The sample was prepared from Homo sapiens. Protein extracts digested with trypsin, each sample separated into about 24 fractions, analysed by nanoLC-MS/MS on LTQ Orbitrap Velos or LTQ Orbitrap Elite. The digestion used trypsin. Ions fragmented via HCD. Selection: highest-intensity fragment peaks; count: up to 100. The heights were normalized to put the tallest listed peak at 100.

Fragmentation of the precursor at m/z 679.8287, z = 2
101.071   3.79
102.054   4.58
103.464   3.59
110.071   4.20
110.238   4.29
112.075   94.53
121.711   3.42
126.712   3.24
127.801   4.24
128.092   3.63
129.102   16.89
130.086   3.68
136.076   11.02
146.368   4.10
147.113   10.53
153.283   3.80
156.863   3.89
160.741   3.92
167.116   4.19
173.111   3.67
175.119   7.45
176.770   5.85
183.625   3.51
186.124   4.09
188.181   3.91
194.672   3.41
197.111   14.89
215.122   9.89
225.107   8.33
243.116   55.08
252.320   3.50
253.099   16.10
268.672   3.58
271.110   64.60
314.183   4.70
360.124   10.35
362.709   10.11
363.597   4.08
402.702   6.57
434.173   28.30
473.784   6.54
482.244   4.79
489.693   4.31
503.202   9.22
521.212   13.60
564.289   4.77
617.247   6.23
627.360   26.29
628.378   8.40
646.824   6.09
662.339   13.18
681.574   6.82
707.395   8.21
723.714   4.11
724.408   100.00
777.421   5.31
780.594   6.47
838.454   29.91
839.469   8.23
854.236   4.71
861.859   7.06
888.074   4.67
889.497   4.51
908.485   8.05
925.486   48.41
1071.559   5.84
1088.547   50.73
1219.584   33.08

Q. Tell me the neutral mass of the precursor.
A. Computed: 1357.643 Da. Method: (m/z − 1.00728) × 2.

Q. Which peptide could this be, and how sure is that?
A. [Acetyl]-PMYSNPPLNGAR
Probability correct: 0.99

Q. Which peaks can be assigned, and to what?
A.
  175.119 y(1)
  627.360 y(6)
  314.183 y(6)^2
  724.408 y(7)
  362.709 y(7)^2
  838.454 y(8)
  925.486 y(9)
  1088.547 y(10)
  1219.584 y(11)
  271.110 b(2)
  434.173 b(3)
  521.212 b(4)
  253.099 b(2)-18
  503.202 b(4)-18
  617.247 b(5)-18
  112.075 a(1)
  243.116 a(2)
  136.076 imm Y

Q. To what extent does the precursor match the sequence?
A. That is an error of -1.5 ppm, since the calculated m/z is 679.8297.

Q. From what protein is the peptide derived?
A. Aspartate aminotransferase, mitochondrial (GOT2, P00505), residues 314 to 325.

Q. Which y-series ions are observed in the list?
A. y1, y6, y7, y8, y9, y10 and y11.